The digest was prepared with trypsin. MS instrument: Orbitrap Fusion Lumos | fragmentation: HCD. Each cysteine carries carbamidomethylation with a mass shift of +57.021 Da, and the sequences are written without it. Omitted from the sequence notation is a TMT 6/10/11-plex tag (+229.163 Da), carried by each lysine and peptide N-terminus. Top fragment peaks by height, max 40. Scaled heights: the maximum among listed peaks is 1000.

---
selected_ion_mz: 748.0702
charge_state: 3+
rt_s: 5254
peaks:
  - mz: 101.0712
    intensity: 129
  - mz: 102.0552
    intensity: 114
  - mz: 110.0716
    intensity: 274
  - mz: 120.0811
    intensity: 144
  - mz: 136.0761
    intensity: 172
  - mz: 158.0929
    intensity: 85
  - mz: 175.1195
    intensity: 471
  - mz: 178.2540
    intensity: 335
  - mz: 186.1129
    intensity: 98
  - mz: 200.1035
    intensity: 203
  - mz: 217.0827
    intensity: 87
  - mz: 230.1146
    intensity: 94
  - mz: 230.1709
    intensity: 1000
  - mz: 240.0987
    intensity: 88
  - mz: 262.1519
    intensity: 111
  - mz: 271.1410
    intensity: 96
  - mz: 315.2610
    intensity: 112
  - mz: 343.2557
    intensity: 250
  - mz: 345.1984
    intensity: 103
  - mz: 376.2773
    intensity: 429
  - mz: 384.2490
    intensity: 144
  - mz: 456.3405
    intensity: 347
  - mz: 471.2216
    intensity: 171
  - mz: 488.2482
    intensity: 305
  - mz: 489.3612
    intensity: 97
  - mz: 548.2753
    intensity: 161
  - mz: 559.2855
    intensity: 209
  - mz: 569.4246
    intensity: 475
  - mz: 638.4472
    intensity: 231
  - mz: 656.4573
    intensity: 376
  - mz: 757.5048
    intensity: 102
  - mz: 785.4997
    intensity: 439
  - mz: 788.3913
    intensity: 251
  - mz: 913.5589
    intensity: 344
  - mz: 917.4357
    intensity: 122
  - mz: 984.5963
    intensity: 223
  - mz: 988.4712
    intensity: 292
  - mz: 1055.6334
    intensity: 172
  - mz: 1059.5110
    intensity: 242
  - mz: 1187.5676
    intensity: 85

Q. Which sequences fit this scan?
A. ILLSEQAAQAAETQAPTDR (very high)

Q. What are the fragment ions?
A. 101.07 = imm(Q), 102.06 = imm(E), 158.09 = y1-NH3, 175.12 = y1, 200.10 = int QA, 217.08 = int SE, 230.11 = int TQ, 230.17 = whole tag, 271.14 = y5-H2O 2+, 315.26 = a1, 343.26 = b1, 456.34 = b2, 471.22 = y4-NH3, 488.25 = y4, 559.29 = y5, 569.42 = b3, 638.45 = b4-H2O, 656.46 = b4, 757.50 = a5, 785.50 = b5, 788.39 = y7, 913.56 = b6, 917.44 = y8, 984.60 = b7, 988.47 = y9, 1055.63 = b8, 1059.51 = y10, 1187.57 = y11

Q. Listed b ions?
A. b1, b2, b3, b4, b5, b6, b7 and b8.